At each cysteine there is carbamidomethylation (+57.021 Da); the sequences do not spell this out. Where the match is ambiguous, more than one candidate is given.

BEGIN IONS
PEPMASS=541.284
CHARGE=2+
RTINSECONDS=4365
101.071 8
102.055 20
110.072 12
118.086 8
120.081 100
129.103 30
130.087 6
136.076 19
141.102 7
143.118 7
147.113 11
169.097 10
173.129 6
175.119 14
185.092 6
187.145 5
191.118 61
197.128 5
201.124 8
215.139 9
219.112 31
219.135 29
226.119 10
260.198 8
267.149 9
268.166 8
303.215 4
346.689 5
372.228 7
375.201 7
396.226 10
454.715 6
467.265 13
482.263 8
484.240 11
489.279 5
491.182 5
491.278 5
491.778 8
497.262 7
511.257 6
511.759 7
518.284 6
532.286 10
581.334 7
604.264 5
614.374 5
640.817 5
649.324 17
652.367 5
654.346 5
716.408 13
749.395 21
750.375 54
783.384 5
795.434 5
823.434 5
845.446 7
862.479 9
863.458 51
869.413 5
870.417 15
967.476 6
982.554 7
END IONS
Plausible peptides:
* AFLTMEELK (99%)
Modified residues: none
Marked peaks:
ion	m/z
Imm-E	102.055
Imm-F	120.081
y1-H2O	129.103
y1-NH3	130.087
y1	147.113
int LT-CO	187.145
a2	191.118
int LT-H2O	197.128
int LT	215.139
b2	219.112
y2	260.198
int TMEE	491.182
y4	518.284
prec-H2O²⁺	532.286
y5	649.324
y6	750.375
y7-H2O	845.446
y7	863.458
Likely also present: APVAGAPQGLTV/2 at m/z 540.81, with y1 118.086, b2 169.097, y2 219.135, b3 268.166, b5 396.226, b6 467.265, b9 749.395, b10 862.479

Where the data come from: Sample conditions: material: tempeh; extract: SDS lysate, S-Trap tryptic peptides. The proteins had been digested by trypsin. Spectra from Orbitrap Exploris 480, fragmentation method HCD.